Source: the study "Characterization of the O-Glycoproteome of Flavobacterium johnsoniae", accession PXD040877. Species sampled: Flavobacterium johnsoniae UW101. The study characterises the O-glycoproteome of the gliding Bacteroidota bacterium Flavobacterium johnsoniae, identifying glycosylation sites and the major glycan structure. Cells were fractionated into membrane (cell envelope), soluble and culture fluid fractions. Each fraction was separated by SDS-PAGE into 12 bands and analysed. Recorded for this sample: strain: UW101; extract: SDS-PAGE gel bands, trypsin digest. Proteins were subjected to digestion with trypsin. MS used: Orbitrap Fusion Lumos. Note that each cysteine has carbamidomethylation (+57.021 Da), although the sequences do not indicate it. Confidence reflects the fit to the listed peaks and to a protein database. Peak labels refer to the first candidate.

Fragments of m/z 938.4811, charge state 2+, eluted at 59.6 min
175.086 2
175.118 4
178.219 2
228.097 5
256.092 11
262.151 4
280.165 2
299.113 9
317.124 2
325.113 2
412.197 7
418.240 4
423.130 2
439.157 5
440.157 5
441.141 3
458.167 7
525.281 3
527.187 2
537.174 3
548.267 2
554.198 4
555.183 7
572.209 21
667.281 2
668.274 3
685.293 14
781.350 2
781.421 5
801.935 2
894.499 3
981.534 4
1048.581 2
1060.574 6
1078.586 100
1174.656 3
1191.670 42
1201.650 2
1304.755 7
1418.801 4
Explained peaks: 175.118 is y1 +R; 262.151 is y2 +S; 418.240 is y4 +GV; 781.421 is y7 +SYI; 894.499 is y8 +L; 981.534 is y9 +S; 1078.586 is y10 +P; 1191.670 is y11 +L; 1304.755 is y12 +I; 1418.801 is y13 +N; 458.167 is b3 +(+42.01)-DNW; 572.209 is b4 +N; 685.293 is b5 +I; 1060.574 is y10-H2O; 440.157 is b3-H2O; 441.141 is b3-NH3; 554.198 is b4-H2O; 555.183 is b4-NH3; 667.281 is b5-H2O; 781.350 is b6-NH3; 548.267 is int PSLSY
Best match: (+42.01)-DNWNILPSLSYIGVSR
Probability correct: 35%
Other candidates: something unlisted (65%)
Precursor neutral mass: 1874.948 Da